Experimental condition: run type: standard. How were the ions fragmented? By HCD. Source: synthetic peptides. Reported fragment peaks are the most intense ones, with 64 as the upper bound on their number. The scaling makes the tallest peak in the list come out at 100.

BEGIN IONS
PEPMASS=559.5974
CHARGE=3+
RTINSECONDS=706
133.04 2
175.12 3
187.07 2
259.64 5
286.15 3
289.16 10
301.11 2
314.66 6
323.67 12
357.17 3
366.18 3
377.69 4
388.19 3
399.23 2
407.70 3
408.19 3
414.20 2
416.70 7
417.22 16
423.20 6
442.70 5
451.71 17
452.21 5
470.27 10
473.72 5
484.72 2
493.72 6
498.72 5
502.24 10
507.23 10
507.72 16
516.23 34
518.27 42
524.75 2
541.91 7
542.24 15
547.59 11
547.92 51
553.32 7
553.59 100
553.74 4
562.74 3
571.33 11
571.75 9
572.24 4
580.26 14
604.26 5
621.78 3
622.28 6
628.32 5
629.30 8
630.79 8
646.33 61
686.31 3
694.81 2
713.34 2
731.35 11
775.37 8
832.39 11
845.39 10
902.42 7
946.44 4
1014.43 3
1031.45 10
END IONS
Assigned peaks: 175.12 y1+, 289.16 y2+, 417.22 y3+, 518.27 y4+, 259.64 y4++, 646.33 y5+, 323.67 y5++, 775.37 y6+, 388.19 y6++, 832.39 y7+, 416.70 y7++, 946.44 y8+, 473.72 y8++, 604.26 y10++, 286.15 b2+, 399.23 b3+, 470.27 b4+, 731.35 b6+, 366.18 b6++, 845.39 b7+, 423.20 b7++, 902.42 b8+, 451.71 b8++, 1031.45 b9+, 516.23 b9++, 580.26 b10++, 630.79 b11++, 694.81 b12++, 628.32 y5-H2O+, 629.30 y5-NH3+, 314.66 y5-H2O++, 407.70 y7-H2O++, 713.34 b6-H2O+, 357.17 b6-H2O++, 414.20 b7-H2O++, 442.70 b8-H2O++, 1014.43 b9-NH3+, 507.23 b9-H2O++, 507.72 b9-NH3++, 571.75 b10-NH3++, 621.78 b11-H2O++, 622.28 b11-NH3++, 686.31 b12-NH3++, 553.59 precursor-H2O+++, 187.07 internal GE, 301.11 internal NGE, 133.04 Imm-C(cam)
Peptide candidates:
1. ERIATC[Carbamidomethyl]NGEQTQNR (prob. 0.99)
Formula: C64H109N25O26S
Observed mass: 1675.770 Da
Residues whose order the peaks leave open: E1-R2, T5-C6